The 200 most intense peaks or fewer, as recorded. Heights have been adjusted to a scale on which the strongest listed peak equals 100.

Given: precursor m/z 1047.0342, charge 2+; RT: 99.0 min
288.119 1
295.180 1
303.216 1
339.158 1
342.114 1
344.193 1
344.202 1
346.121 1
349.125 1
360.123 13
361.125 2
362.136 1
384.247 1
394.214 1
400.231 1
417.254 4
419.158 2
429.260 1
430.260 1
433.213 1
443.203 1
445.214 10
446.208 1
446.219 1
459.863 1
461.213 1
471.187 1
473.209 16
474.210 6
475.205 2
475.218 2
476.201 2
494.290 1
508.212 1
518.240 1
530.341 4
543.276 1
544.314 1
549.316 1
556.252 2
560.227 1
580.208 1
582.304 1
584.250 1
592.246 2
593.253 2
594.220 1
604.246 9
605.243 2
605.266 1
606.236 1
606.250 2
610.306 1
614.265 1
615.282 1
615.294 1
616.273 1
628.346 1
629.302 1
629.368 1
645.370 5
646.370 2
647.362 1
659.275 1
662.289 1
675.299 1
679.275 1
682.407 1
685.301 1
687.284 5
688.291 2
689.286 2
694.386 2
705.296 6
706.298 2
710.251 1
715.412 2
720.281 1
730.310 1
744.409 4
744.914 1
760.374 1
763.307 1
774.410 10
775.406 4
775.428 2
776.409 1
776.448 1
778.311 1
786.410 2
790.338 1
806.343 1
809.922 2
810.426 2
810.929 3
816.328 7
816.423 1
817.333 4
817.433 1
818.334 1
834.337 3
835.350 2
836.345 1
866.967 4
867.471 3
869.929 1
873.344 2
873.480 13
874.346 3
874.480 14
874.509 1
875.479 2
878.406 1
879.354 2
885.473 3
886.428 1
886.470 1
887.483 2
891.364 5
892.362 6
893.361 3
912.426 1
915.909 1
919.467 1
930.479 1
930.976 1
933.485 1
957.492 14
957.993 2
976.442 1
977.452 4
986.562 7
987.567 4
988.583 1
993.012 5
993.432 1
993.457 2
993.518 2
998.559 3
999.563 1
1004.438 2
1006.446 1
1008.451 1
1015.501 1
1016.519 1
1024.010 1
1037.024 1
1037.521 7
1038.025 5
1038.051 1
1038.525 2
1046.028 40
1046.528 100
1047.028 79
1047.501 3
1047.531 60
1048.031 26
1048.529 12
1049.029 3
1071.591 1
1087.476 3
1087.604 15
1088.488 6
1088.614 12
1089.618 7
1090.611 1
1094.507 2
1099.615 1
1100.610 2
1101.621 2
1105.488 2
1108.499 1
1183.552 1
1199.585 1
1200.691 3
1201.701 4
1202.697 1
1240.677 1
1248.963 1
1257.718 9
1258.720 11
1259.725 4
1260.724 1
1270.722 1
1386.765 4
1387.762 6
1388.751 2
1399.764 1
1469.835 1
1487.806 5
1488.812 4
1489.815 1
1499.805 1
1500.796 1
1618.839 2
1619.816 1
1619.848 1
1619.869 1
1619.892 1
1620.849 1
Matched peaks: none
Leading candidate: unassigned
Measured neutral mass: 2092.054 Da

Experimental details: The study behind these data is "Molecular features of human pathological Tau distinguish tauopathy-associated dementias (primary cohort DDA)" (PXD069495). Organism: Homo sapiens. Conditions of this sample: material: cerebral cortex; clinical group: chronic traumatic encephalopathy; extract: sarkosyl-insoluble fraction. Enzyme used for proteolysis: trypsin. The instrument used was timsTOF Pro.